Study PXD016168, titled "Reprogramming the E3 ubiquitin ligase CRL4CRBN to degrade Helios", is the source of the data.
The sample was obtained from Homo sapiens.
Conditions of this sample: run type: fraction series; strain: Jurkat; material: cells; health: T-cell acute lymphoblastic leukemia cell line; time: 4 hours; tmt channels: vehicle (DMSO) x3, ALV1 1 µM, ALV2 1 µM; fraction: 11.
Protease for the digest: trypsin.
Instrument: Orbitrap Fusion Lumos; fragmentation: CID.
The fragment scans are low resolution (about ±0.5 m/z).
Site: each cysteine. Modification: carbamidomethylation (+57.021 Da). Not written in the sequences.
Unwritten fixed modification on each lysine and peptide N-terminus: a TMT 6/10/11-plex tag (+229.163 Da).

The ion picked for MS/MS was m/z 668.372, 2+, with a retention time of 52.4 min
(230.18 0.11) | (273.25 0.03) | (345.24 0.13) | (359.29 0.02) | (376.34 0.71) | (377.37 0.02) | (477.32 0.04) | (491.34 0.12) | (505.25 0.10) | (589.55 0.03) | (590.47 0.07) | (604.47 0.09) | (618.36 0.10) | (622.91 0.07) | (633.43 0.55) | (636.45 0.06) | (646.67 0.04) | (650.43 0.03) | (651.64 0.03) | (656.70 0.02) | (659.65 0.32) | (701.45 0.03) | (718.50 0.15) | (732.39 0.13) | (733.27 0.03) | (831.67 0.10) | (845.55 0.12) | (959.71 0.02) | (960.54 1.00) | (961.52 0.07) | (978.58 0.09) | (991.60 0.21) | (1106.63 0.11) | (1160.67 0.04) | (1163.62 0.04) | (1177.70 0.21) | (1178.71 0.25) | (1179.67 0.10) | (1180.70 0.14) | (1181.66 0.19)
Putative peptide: DCLNLDK, very strong, 99%
Modifications: only the fixed ones
Calculated mass: 1334.7270 Da
Matched intensity: 62%
From protein: Receptor-type tyrosine-protein phosphatase C (PTPRC, P08575)
Observed mass: 1334.729 Da
Fragment annotation: b6 = 960.54, y1 = 376.34, prec-H2O++ = 659.65, y6 = 991.60, y4 = 718.50, b1 = 345.24, b4 = 732.39, y2 = 491.34, b5 = 845.55, b3 = 618.36, b2 = 505.25, y5 = 831.67, y3 = 604.47, a3 = 590.47, b6 13C = 961.52, a2 = 477.32, y4-NH3 = 701.45, b4 13C = 733.27, y1 13C = 377.37, y1-NH3 = 359.29